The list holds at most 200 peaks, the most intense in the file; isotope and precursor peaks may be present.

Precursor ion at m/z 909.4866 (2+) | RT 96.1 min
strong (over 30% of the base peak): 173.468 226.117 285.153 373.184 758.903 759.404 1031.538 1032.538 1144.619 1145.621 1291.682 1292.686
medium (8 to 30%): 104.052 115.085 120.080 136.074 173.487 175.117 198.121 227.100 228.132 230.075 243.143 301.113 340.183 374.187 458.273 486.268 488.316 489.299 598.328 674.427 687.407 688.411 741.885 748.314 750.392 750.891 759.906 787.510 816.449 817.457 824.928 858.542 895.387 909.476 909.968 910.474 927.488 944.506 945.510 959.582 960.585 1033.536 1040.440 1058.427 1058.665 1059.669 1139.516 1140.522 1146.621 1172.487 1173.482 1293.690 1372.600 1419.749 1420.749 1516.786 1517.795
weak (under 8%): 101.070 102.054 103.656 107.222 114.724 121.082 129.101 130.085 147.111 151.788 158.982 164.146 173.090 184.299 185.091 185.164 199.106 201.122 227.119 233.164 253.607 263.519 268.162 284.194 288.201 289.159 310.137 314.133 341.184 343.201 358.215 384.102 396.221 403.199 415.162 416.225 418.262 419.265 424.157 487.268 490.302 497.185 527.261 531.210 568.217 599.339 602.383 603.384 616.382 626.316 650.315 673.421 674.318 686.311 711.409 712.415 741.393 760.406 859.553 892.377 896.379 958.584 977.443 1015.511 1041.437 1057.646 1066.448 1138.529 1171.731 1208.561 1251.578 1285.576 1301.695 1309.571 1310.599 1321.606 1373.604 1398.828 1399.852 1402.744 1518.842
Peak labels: y1+ +R (175.117), y2+ +L (288.201), y4+ +SL (488.316), y6+ +AQ (687.407), y7+ +E (816.449), y8+ +Q (944.506), y9+ +S (1031.538), y10+ +L (1144.619), y11+ +F (1291.682), y12+ +Q (1419.749), y13+ +P (1516.786), y13++ (758.903), b5+ (527.261), b6+ +F (674.318), y5-NH3+ (599.339), y8-NH3+ (927.488), y13-NH3++ (750.392), p++ (909.476), internal PQF (373.184), internal PQFL (486.268), immonium Q (101.070), immonium E (102.054), immonium M (104.052), immonium F (120.080), internal PQF M+1 (374.187), internal PQFL M+1 (487.268), y6+ M+1 (688.411), y13-NH3++ M+1 (750.891), y13++ M+1 (759.404), y13++ M+2 (759.906), y13++ M+3 (760.406), y7+ M+1 (817.457), y8+ M+1 (945.510), y9+ M+1 (1032.538), y9+ M+2 (1033.536), y10+ M+1 (1145.621), y10+ M+2 (1146.621), y11+ M+1 (1292.686), y11+ M+2 (1293.690), y12+ M+1 (1420.749), y13+ M+1 (1517.795)
Putative peptide: LGMPQFLSQEAQSLLR [confident]
PTMs: none
Calculated monoisotopic mass: 1816.9506 Da
Share of listed intensity explained: 52%
Backbone bonds with an ion: 11 of 15
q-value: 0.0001
Observed mass: 1816.959 Da
Further peaks fit a co-eluting peptide: NDANPATHAFVTSPEIVTALAIAGTLK, 3+, precursor 908.15. Ions: y1+ (147.111), b2+ (230.075), b3+ (301.113), y4+ (418.262), y5+ (489.299), y6+ (602.383), y7+ (673.421), b9+ (892.377), y10+ (958.584), y11+ (1057.646)

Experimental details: Sample species: Labeo rohita. The sample: material: intestine tissue; treatment: vehicle (PBS injection); time: 48 hours post infection. The proteins had been digested by trypsin. Instrument: Orbitrap Fusion, HCD.